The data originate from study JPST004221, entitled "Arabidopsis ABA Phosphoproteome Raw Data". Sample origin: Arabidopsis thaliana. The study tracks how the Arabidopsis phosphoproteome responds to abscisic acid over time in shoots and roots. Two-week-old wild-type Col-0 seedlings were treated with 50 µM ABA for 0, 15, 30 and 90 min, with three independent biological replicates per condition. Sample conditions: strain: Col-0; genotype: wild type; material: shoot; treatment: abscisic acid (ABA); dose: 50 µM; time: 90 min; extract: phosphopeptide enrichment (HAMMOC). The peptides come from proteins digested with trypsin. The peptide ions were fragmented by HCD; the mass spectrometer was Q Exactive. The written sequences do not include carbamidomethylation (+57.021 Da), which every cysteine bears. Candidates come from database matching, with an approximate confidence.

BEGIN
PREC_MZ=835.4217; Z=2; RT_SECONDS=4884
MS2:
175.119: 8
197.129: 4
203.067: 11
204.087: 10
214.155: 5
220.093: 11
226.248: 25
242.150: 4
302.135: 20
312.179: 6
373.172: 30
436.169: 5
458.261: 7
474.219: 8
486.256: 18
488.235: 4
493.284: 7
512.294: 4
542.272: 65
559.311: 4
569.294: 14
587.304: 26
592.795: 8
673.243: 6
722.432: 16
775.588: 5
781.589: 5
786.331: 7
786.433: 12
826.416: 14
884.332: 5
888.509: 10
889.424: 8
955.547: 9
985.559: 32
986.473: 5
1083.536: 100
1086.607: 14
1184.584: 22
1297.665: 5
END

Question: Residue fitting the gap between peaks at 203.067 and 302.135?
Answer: The residue mass of valine (V) is 99.068, which matches the gap of 99.068.

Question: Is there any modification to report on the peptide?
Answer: Yes; phosphorylation on S9.

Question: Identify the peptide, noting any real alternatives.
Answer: SDVALTPPS[+79.9663]PLSIHR
Probability: 99%
Runners-up: none in contention

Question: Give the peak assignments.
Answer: 175.12 -> y1 | 203.07 -> b2 | 302.14 -> b3 | 312.18 -> y2 | 373.17 -> b4 | 458.26 -> a5 | 486.26 -> b5 | 493.28 -> y9-H3PO4++ | 512.29 -> y4 | 542.27 -> y9++ | 559.31 -> a6 | 569.29 -> b6-H2O | 587.30 -> b6 | 592.80 -> y10++ | 722.43 -> y6 | 786.43 -> parent-H3PO4++ | 826.42 -> parent-H2O++ | 888.51 -> y8-H3PO4 | 889.42 -> y7 | 985.56 -> y9-H3PO4 | 1083.54 -> y9 | 1086.61 -> y10-H3PO4 | 1184.58 -> y10 | 1297.67 -> y11

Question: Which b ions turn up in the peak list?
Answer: b2, b3, b4, b5 and b6.

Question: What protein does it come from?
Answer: PLAC8 family protein (AN1_LOCUS12417, A0A5S9XAY0), residues 547 to 561; the same sequence is also encoded elsewhere (other genes: 1).

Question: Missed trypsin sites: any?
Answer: Missed cleavages: none.